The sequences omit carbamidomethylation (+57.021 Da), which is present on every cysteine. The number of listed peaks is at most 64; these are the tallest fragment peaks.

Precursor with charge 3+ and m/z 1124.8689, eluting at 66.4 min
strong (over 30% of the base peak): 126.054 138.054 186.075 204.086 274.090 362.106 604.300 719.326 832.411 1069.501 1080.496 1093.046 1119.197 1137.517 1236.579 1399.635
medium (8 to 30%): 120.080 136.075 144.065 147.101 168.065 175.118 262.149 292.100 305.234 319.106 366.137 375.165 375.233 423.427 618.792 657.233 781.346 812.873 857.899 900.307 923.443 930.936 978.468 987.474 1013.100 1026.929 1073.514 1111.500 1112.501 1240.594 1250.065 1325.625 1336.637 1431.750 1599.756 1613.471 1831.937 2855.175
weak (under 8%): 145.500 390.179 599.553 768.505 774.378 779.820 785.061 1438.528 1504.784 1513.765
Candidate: YTQPYQGSSVTLSTEAFLYVGTM(ox)LDGGDLSR, 0.90
Modifications: oxidation on M23; Elemental formula: C148H226N36O52S; Precursor mass error: -0.6 ppm; Intensity explained: 42%; Bonds covered: 13 of 30; Protein's organism: Homo sapiens; Neutral mass: 3371.585 Da
Explained peaks: 175.118 y1, 262.149 y2, 375.233 y3, 604.300 y6, 719.326 y7, 832.411 y8, 1080.496 y10, 1137.517 y11, 1236.579 y12, 618.792 y12^2+, 1399.635 y13, 781.346 b6, 1111.500 b10, 1325.625 b12, 1073.514 y11-CH4SO, 375.165 b3-H2O, 1119.197 prec-NH3^3+, 120.080 F immonium, 136.075 Y immonium

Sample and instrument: Source species: Homo sapiens. Sample conditions: material: urine. Which fragmentation method? HCD.